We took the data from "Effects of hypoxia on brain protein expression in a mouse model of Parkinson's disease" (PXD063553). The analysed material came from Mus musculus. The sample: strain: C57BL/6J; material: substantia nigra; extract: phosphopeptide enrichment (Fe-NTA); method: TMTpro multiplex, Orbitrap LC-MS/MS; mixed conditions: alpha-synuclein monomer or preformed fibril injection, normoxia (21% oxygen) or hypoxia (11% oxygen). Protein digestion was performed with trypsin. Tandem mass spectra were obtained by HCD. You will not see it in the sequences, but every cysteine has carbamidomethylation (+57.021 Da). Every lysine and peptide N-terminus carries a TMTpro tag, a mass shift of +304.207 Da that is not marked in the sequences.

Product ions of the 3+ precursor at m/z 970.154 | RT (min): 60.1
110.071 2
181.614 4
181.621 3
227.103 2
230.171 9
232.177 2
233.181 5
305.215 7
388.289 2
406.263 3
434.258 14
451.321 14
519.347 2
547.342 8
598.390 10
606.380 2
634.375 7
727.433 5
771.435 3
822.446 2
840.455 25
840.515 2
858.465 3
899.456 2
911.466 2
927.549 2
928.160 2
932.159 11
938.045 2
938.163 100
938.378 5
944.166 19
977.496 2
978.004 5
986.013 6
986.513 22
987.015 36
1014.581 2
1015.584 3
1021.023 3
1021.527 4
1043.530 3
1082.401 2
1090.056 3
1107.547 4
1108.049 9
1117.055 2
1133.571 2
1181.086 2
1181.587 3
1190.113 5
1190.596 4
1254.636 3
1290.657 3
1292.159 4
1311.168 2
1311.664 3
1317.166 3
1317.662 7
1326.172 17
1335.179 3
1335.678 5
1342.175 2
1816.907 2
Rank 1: ELSHS[Phospho]PPRENSFESSLEFK (90%); or ELSHSPPRENS[Phospho]FESSLEFK (10%)
Modified residues: phosphorylation on S5; Elemental formula: C113[13C]14H197N28[15N]4O43P; Calculated mass: 2907.4301 Da; Matched intensity: 26%; Cleavages seen: 11 of 18; Protein match: Serine/arginine repetitive matrix protein 2 (Srrm2, Q8BTI8); Residues: 1274-1292; Residues whose order the peaks leave open: P6-E13
Assigned peaks under the best match:
110.071: immonium H
305.215: cleaved tag
406.263: a(1)
434.258: b(1)
451.321: y(1)
519.347: a(2)
547.342: b(2)
598.390: y(2)
606.380: a(3)
634.375: b(3)
727.433: y(3)
771.435: b(4)
840.455: b(5)-H3PO4
840.515: y(4)
927.549: y(5)
977.496: y(14)-NH3^2+
986.013: y(14)^2+
1014.581: y(6)
1015.584: y(6) iso1